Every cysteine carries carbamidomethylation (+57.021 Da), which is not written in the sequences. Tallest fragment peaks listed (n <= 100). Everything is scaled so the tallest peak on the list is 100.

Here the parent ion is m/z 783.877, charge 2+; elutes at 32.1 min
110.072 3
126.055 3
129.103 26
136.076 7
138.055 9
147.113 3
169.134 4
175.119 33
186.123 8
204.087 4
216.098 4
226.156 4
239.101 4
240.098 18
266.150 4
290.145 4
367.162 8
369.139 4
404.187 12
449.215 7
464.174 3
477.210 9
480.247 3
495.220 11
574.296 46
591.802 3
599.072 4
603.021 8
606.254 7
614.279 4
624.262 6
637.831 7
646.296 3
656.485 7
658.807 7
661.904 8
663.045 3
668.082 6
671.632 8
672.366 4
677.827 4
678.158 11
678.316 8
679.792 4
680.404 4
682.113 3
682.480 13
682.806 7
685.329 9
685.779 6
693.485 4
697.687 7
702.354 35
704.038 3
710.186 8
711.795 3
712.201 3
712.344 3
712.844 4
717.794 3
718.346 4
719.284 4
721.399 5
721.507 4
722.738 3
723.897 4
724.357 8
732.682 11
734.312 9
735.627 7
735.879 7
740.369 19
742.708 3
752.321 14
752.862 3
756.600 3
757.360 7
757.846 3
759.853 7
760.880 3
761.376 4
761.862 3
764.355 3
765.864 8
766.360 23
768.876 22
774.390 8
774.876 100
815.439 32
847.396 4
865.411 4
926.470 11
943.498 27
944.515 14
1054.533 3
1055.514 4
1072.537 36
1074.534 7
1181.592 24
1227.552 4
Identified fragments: y1 175.119 | b2 216.098 | y2 290.145 | y3 404.187 | b4-H2O 477.210 | b4 495.220 | y5 574.296 | b5-H2O 606.254 | b5 624.262 | y6-NH3 685.329 | y6 702.354 | y12-H2O^2 724.357 | b6-H2O 734.312 | b6 752.321 | prec-H2O^2 774.876 | y7 815.439 | b7-H2O 847.396 | b7 865.411 | y8-NH3 926.470 | y8 943.498 | y9-H2O 1054.533 | y9-NH3 1055.514 | y9 1072.537
First choice: TNEKEQLQGLNDR with a sodium ion in place of a proton (+21.982 Da) (unlocalised)
Estimated probability: 0.90
Observed mass: 1565.739 Da

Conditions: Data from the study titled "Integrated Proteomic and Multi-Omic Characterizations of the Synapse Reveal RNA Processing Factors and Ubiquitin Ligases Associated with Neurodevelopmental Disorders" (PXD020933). The study's record names Homo sapiens and Mus musculus. Conditions of this sample: strain: hiPSC-derived induced neurons; material: induced neurons; time: 3 weeks; extract: postsynaptic density fraction. Proteins were subjected to digestion with trypsin. Fragmentation by HCD; spectra measured on Q Exactive.